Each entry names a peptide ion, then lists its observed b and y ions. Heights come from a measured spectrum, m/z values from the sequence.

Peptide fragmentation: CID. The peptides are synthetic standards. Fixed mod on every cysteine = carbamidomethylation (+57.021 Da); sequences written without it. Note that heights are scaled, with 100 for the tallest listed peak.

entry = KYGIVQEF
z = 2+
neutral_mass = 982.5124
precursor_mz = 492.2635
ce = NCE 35
ProductMz, I(rel) [%], annotation
166.086, 37, y(1)
281.173, 1, b(5)^2+
292.166, 10, b(2)
295.129, 26, y(2)
345.203, 4, b(6)^2+
349.187, 2, b(3)
409.724, 22, b(7)^2+
423.187, 45, y(3)
462.271, 100, b(4)
522.256, 60, y(4)
561.340, 73, b(5)
635.340, 3, y(5)
689.398, 88, b(6)
692.361, 10, y(6)
818.441, 74, b(7)
855.425, 1, y(7)
END

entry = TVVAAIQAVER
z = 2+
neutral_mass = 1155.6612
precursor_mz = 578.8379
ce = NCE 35
ProductMz, I(rel) [%], annotation
175.119, 7, y(1)
201.123, 26, b(2)
300.192, 23, b(3)
304.162, 35, y(2)
358.208, 1, y(6)^2+
371.229, 19, b(4)
393.727, 2, y(7)^2+
403.230, 33, y(3)
429.246, 1, y(8)^2+
442.266, 29, b(5)
474.267, 51, y(4)
478.780, 100, y(9)^2+
528.314, 2, y(10)^2+
555.350, 38, b(6)
602.326, 70, y(5)
683.409, 24, b(7)
715.410, 69, y(6)
754.446, 23, b(8)
786.447, 51, y(7)
853.514, 25, b(9)
857.484, 60, y(8)
956.552, 70, y(9)
982.557, 15, b(10)
1055.621, 1, y(10)
END

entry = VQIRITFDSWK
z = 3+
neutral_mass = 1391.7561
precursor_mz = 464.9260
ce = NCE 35
ProductMz, I(rel) [%], annotation
147.113, 1, y(1)
167.100, 1, y(2)^2+
228.134, 9, b(2)
249.163, 1, b(4)^2+
268.129, 1, y(4)^2+
305.705, 1, b(5)^2+
333.192, 1, y(2)
341.218, 2, b(3)
341.663, 2, y(5)^2+
356.229, 3, b(6)^2+
392.187, 1, y(6)^2+
420.224, 4, y(3)
429.763, 1, b(7)^2+
448.729, 1, y(7)^2+
487.277, 1, b(8)^2+
497.319, 2, b(4)
526.780, 7, y(8)^2+
530.793, 3, b(9)^2+
535.251, 4, y(4)
583.322, 100, y(9)^2+
610.404, 2, b(5)
623.833, 1, b(10)^2+
647.351, 30, y(10)^2+
682.320, 4, y(5)
711.451, 1, b(6)
783.367, 1, y(6)
858.520, 1, b(7)
896.451, 1, y(7)
973.547, 1, b(8)
1060.579, 1, b(9)
END

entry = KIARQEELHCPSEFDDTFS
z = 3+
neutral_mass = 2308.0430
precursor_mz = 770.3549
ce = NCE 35
ProductMz, I(rel) [%], annotation
235.166, 1, b(4)^2+
242.186, 1, b(2)
253.118, 3, y(2)
299.195, 1, b(5)^2+
313.223, 1, b(3)
354.166, 1, y(3)
363.716, 1, b(6)^2+
428.238, 1, b(7)^2+
469.193, 1, y(4)
469.325, 1, b(4)
484.780, 2, b(8)^2+
553.309, 8, b(9)^2+
584.220, 1, y(5)
597.383, 1, b(5)
633.325, 14, b(10)^2+
681.851, 3, b(11)^2+
726.426, 39, b(6)
727.798, 3, y(12)^2+
731.288, 4, y(6)
789.888, 11, b(13)^2+
792.320, 1, y(13)^2+
855.468, 2, b(7)
856.841, 1, y(14)^2+
860.331, 1, y(7)
863.422, 10, b(14)^2+
920.870, 17, y(15)^2+
920.936, 17, b(15)^2+
947.363, 1, y(8)
968.552, 1, b(8)
978.449, 29, b(16)^2+
998.921, 2, y(16)^2+
1028.973, 100, b(17)^2+
1034.439, 2, y(17)^2+
1044.416, 4, y(9)
1090.981, 8, y(18)^2+
1102.507, 14, b(18)^2+
1105.611, 2, b(9)
1204.446, 2, y(10)
1265.642, 1, b(10)
1341.505, 1, y(11)
1454.589, 1, y(12)
1583.632, 1, y(13)
END

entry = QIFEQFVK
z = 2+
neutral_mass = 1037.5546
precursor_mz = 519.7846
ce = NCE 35
ProductMz, I(rel) [%], annotation
147.113, 1, y(1)
242.150, 19, b(2)
246.181, 17, y(2)
261.158, 4, y(4)^2+
325.679, 1, y(5)^2+
389.218, 10, b(3)
393.250, 38, y(3)
399.213, 90, y(6)^2+
646.320, 1, b(5)
650.351, 57, y(5)
793.388, 2, b(6)
797.419, 100, y(6)
892.456, 7, b(7)
END

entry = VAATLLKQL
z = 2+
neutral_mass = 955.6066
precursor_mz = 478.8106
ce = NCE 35
ProductMz, I(rel) [%], annotation
171.113, 23, b(2)
242.150, 38, b(3)
260.160, 30, y(2)
307.715, 1, y(5)^2+
343.198, 15, b(4)
349.234, 1, b(7)^2+
358.239, 2, y(6)^2+
388.255, 51, y(3)
393.758, 11, y(7)^2+
413.263, 62, b(8)^2+
429.276, 2, y(8)^2+
456.282, 100, b(5)
501.340, 75, y(4)
569.366, 45, b(6)
614.424, 33, y(5)
697.461, 51, b(7)
715.471, 28, y(6)
786.508, 59, y(7)
825.519, 70, b(8)
857.545, 6, y(8)
END

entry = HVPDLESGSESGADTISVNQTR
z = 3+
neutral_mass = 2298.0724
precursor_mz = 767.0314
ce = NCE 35
ProductMz, I(rel) [%], annotation
237.135, 3, b(2)
276.167, 7, y(2)
309.172, 1, y(5)^2+
334.187, 1, b(3)
346.174, 1, b(6)^2+
404.225, 4, y(3)
418.201, 1, b(8)^2+
449.214, 1, b(4)
459.754, 2, y(8)^2+
461.717, 2, b(9)^2+
517.267, 3, y(9)^2+
518.268, 54, y(4)
526.238, 2, b(10)^2+
552.786, 3, y(10)^2+
562.298, 3, b(5)
569.754, 3, b(11)^2+
581.297, 3, y(11)^2+
598.265, 2, b(12)^2+
617.337, 22, y(5)
624.813, 6, y(12)^2+
633.784, 18, b(13)^2+
689.334, 3, y(13)^2+
691.297, 17, b(14)^2+
691.341, 17, b(6)
704.369, 100, y(6)
732.850, 22, y(14)^2+
741.821, 44, b(15)^2+
761.361, 1, y(15)^2+
778.373, 1, b(7)
798.363, 77, b(16)^2+
817.453, 20, y(7)
835.394, 3, b(8)
841.879, 40, b(17)^2+
869.398, 1, y(17)^2+
891.413, 48, b(18)^2+
918.500, 10, y(8)
922.427, 2, b(9)
948.435, 9, b(19)^2+
983.453, 1, y(19)^2+
1012.464, 43, b(20)^2+
1031.980, 10, y(20)^2+
1033.527, 10, y(9)
1051.469, 8, b(10)
1062.988, 23, b(21)^2+
1104.564, 5, y(10)
1138.501, 3, b(11)
1161.586, 2, y(11)
1195.523, 4, b(12)
1248.618, 3, y(12)
1266.560, 1, b(13)
1377.661, 1, y(13)
1381.587, 1, b(14)
1464.693, 1, y(14)
1482.634, 1, b(15)
1595.718, 1, b(16)
END

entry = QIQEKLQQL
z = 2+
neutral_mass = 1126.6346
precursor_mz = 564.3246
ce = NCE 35
ProductMz, I(rel) [%], annotation
242.150, 47, b(2)
260.160, 32, y(2)
314.177, 1, b(5)^2+
315.203, 1, y(5)^2+
370.208, 20, b(3)
388.219, 14, y(3)
443.753, 22, y(7)^2+
498.777, 100, b(8)^2+
499.251, 100, b(4)
500.295, 8, y(8)^2+
501.303, 14, y(4)
627.346, 10, b(5)
629.398, 24, y(5)
740.430, 12, b(6)
758.441, 30, y(6)
868.489, 44, b(7)
886.499, 38, y(7)
996.547, 3, b(8)
999.583, 1, y(8)
END

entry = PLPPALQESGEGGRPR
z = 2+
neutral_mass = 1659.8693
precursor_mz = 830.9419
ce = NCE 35
ProductMz, I(rel) [%], annotation
272.172, 2, y(2)
308.197, 1, b(3)
405.250, 1, b(4)
408.210, 1, y(8)^2+
428.273, 1, y(3)
476.287, 1, b(5)
485.294, 1, y(4)
536.760, 1, y(10)^2+
542.316, 7, y(5)
589.371, 1, b(6)
593.302, 1, y(11)^2+
628.821, 2, y(12)^2+
671.358, 1, y(6)
677.347, 2, y(13)^2+
717.429, 41, b(7)
725.873, 100, y(14)^2+
728.380, 1, y(7)
743.886, 2, b(15)^2+
782.416, 6, y(15)^2+
815.412, 10, y(8)
846.472, 2, b(8)
933.504, 1, b(9)
944.454, 2, y(9)
990.525, 1, b(10)
1072.513, 2, y(10)
1119.568, 4, b(11)
1176.589, 1, b(12)
1185.597, 1, y(11)
1233.611, 1, b(13)
1256.634, 1, y(12)
1353.687, 2, y(13)
1389.712, 3, b(14)
1450.740, 2, y(14)
1486.765, 1, b(15)
END